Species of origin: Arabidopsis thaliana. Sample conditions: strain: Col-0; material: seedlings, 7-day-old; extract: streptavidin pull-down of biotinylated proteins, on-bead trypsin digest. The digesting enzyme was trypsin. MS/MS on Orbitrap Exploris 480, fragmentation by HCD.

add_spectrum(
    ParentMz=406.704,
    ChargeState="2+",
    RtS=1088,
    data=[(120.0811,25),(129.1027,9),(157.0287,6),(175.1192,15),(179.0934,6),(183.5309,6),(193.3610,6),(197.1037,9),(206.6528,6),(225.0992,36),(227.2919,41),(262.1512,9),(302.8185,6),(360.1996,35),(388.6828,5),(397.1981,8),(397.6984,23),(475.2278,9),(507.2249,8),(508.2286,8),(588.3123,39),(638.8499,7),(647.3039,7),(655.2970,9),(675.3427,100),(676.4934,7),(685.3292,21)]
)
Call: HSLDANR (high)
Mods: none
Elemental formula: C32H53N13O12
Monoisotopic mass: 811.3937 Da
Bonds covered: 5 of 6
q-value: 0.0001
Observed mass: 811.393 Da
Order not shown by the fragments: A5-N6
Interpreted peaks:
y1	175.1192
a2	197.1037
b2	225.0992
y3	360.1996
p-H2O²⁺	397.6984
y4	475.2278
y5	588.3123
y6	675.3427